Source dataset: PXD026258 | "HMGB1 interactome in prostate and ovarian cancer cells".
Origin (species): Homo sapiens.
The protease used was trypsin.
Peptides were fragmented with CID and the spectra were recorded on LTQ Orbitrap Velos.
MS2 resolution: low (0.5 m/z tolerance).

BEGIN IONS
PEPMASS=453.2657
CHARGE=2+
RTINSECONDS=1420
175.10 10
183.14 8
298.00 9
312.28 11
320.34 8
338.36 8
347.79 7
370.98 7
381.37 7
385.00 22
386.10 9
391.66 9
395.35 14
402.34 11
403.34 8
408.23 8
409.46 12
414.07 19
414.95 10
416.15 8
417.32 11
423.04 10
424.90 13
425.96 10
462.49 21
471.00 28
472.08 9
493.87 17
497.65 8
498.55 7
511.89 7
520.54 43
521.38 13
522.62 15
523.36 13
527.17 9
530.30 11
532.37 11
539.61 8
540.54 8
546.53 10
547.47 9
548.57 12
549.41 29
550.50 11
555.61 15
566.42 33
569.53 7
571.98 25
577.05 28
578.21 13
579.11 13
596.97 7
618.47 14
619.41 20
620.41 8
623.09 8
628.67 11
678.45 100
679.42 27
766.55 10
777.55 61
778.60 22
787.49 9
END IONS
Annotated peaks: 175.10: y1 | 402.34: y3 | 549.41: y4 | 678.45: y5 | 777.55: y6 | 618.47: b5 | 550.50: y4 iso1 | 679.42: y5 iso1 | 778.60: y6 iso1
Top candidate: KVEFNIR
Match confidence: firm, 99%
Theoretical neutral mass: 904.5131 Da | Bonds covered: 6 of 6 | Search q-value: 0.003 | From protein: SERPINE1 mRNA-binding protein 1 (SERBP1, Q8NC51) | Neutral mass: 904.517 Da